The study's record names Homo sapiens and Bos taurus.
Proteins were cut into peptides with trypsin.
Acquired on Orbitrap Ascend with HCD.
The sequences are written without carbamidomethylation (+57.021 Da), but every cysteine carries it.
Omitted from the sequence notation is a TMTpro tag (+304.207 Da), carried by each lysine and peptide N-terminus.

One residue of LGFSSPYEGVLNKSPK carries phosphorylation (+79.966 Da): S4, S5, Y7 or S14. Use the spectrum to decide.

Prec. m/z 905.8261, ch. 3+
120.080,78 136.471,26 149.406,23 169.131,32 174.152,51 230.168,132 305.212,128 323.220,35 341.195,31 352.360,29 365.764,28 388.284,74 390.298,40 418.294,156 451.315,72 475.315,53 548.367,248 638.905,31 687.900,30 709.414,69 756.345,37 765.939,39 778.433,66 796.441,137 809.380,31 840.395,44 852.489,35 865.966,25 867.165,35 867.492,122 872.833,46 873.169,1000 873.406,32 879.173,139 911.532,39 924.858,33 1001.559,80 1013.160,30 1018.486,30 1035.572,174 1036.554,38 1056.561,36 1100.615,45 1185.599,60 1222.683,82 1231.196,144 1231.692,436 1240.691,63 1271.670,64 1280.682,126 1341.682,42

y8^2 at 765.939, b8 at 1185.599 and b10 at 1341.682 can be explained by S14 but not by Y7. The modification must be on S14, not on S5, to fit b5 at 796.441, b8 at 1185.599 and b10 at 1341.682. Supporting ion data: b4 at 709.414, b5 at 796.441 and b8 at 1185.599. Fit: S14, not S4. S14 is the modified position, so the peptide reads LGFSSPYEGVLNKS[+79.9663]PK.

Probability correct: 99%
Interpreted peaks: {"immonium F": 120.080, "cleaved tag": 305.212, "a1": 390.298, "b1": 418.294, "y1": 451.315, "b2": 475.315, "y2": 548.367, "y6-H3PO4^2": 638.905, "y6^2": 687.900, "b4": 709.414, "y8^2": 765.939, "b5-H2O": 778.433, "b5": 796.441, "precursor-H3PO4^3": 873.169, "y11-H3PO4^2": 911.532, "b14-H3PO4^2": 1035.572, "b7": 1056.561, "y15-H3PO4^2": 1100.615, "b8": 1185.599, "b10": 1341.682}